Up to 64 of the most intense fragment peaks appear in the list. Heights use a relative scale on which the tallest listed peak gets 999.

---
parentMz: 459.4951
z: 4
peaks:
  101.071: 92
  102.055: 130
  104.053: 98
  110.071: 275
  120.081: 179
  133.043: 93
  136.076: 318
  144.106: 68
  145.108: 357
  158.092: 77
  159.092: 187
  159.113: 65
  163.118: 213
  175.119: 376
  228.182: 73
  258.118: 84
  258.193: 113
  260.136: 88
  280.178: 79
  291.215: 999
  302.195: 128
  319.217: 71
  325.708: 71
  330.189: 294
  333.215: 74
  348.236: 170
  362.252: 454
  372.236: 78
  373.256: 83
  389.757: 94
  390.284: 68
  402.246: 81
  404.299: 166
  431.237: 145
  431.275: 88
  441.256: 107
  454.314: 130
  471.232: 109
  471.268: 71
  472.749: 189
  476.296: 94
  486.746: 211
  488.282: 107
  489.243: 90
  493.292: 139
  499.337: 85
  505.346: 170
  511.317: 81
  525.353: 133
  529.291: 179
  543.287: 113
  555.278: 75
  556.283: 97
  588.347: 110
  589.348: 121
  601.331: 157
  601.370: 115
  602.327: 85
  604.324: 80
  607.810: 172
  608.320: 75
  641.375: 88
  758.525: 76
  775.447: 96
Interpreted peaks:
Q immonium 101.071
E immonium 102.055
M immonium 104.053
cleaved tag 145.108
b1 260.136
y1 291.215
y2 362.252
b8 2+ 486.746
y3 493.292
b9 2+ 543.287
y4-NH3 604.324
b10 2+ 607.810
Top candidate: [iTRAQ4plex]-DN[Deamidated]GIRPSSLEQMAK[iTRAQ4plex]
Est. probability: 90%
Calculated mass: 1833.9498 Da
Mass error: +0.8 ppm
Protein's organism: Mus musculus
Neutral mass: 1833.951 Da

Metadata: Organism(s): Mus musculus. Recorded for this sample: material: sperm; itraq mix: Cmtm4 knockout and wild type. Digestion enzyme: trypsin. Instrument: Q Exactive.